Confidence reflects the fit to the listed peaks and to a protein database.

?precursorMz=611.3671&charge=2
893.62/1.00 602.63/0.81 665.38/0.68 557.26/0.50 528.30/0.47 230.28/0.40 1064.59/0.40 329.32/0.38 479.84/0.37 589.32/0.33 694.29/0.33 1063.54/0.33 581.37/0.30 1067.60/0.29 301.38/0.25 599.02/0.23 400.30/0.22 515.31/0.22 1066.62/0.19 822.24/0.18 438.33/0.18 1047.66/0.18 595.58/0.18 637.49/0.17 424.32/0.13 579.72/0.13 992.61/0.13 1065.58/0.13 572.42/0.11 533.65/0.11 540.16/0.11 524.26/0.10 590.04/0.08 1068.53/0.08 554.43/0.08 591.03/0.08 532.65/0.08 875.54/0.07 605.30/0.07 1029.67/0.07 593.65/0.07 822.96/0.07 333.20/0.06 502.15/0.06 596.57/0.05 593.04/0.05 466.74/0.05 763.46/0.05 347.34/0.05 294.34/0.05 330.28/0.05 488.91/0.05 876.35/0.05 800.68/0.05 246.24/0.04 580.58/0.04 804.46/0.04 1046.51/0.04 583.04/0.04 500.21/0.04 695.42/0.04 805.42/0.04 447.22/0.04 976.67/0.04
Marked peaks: 246.24 (y2 +AR), 347.34 (y3 +T), 557.26 (y5 +PL), 694.29 (y6 +H), 822.24 (y7 +Q), 893.62 (y8 +A), 447.22 (y8++), 329.32 (b1 +[TMT6plex]-V), 400.30 (b2 +A), 528.30 (b3 +Q), 665.38 (b4 +H), 976.67 (b7 +PLT), 1047.66 (b8 +A), 524.26 (b8++), 804.46 (y7-H2O), 1029.67 (b8-H2O), 301.38 (a1), 500.21 (a3), 438.33 (b6++ or y8-H2O++), 602.63 (p-H2O++), 695.42 (y6 isotope)
Top hit: [TMT6plex]-VAQHPLTAR (very high, 99%)
PTMs: a TMT 6/10/11-plex tag on the N-terminus; Elemental formula: C51[13C]4H93N16[15N]O14; Precursor mass error: +0.3 ppm; Matched intensity: 50%; Bonds covered: 7 of 8; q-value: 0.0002; Residues the ladder does not order: P5-L6

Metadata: Sample: Paratrimastix pyriformis. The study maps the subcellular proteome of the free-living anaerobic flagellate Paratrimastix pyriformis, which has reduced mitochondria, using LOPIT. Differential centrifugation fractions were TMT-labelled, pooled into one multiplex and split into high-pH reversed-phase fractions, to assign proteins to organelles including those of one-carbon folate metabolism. Enzyme: trypsin. For these measurements the instrument was Orbitrap Fusion and fragmentation was done by CID. Expect fragment mass errors of up to 0.5 m/z.